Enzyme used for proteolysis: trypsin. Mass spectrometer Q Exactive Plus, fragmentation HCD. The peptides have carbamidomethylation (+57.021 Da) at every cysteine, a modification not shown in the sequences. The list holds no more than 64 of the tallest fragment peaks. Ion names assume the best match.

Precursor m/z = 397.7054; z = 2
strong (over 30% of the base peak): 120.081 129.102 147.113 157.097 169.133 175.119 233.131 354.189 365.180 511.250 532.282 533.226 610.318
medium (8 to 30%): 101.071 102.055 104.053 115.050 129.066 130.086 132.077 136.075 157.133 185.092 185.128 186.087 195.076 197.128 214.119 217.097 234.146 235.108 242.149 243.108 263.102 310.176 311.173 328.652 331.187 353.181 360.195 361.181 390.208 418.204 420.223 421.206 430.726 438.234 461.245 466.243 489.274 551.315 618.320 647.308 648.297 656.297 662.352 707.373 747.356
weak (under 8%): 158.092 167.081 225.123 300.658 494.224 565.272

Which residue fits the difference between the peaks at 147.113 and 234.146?
Gap 87.033: serine (S), residue mass 87.032.

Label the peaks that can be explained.
129.102 → y1-H2O
130.086 → y1-NH3
136.075 → imm(Y)
147.113 → y1
157.097 → a2
167.081 → b2-H2O
185.092 → b2
234.146 → y2
311.173 → internal-PVN
354.189 → y6(2+)
494.224 → y4-NH3
511.250 → y4
610.318 → y5
648.297 → b6
707.373 → y6

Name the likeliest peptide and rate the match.
SPVNYSK, probability 0.98
Further peaks fit a co-eluting peptide: FDAASQR/2 at m/z 397.69, with y1 175.119, b2 263.102, y3 390.208, y4 461.245, y5 532.282, y6 647.308